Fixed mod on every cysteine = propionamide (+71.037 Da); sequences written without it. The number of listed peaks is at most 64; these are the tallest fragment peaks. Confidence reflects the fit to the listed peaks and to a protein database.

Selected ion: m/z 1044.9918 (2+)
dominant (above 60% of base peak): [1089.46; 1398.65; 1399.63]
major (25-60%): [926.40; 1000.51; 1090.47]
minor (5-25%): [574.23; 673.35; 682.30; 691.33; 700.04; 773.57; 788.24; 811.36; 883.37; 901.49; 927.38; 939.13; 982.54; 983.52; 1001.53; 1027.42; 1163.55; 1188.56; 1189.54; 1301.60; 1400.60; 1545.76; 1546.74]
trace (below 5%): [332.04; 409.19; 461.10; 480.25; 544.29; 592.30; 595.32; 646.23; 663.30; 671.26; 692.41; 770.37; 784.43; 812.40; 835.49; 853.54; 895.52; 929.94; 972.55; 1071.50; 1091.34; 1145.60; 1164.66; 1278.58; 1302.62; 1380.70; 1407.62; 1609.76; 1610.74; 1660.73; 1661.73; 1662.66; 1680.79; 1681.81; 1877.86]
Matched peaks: y(3) +SFR (409.19); y(4) +A (480.25); y(5) +D (595.32); y(6) +S (682.30); y(7) +E (811.36); y(8) +D (926.40); y(9) +Y (1089.46); y(10) +V (1188.56); y(11) +L (1301.60); y(12) +P (1398.65); y(12)²⁺ (700.04); y(13) +F (1545.76); y(13)²⁺ (773.57); y(14) +D (1660.73); y(15)²⁺ +E (895.52); y(16)²⁺ +S (939.13); b(5) (544.29); b(6) +F (691.33); b(7) +P (788.24); b(8) +L (901.49); b(9) +V (1000.51); b(10) +Y (1163.55); b(11) +D (1278.58); b(12) +E (1407.62); b(14) +SD (1609.76); b(15) +A (1680.79); y(9)-H2O (1071.50); y(12)-H2O (1380.70); y(16)-H2O²⁺ (929.94); b(6)-H2O (673.35); b(7)-H2O (770.37); b(8)-H2O (883.37); b(9)-H2O (982.54); b(10)-H2O (1145.60); a(6) (663.30); a(9) (972.55); b(6) M+1 (692.41); y(7) M+1 (812.40); y(8) M+1 (927.38); b(9) M+1 (1001.53); y(9) M+1 (1090.47); b(10) M+1 (1164.66); y(10) M+1 (1189.54); y(11) M+1 (1302.62); y(12) M+1 (1399.63); y(13) M+1 (1546.74); b(14) M+1 (1610.74); y(14) M+1 (1661.73); b(15) M+1 (1681.81)
Candidates, best first:
* IVSEDFPLVYDESDASFR [secure]
Elemental formula: C94H137N21O33 | Intensity explained: 91% | Bond coverage: 14 of 17 | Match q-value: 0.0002 | Precursor neutral mass: 2087.969 Da

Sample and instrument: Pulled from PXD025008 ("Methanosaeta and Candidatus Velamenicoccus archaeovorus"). Sample details: run type: fraction series; organism: Methanosaeta and Candidatus Velamenicoccus archaeovorus (enrichment culture); material: cells; medium: methanogenic medium with limonene as carbon source; extract: 10 000 S pellet (10kS cells); fraction: gel slice 02. Proteins were cut into peptides with trypsin. MS instrument: LTQ Orbitrap Velos | fragmentation: CID. Fragments were measured at unit resolution, so match them within 0.5 m/z.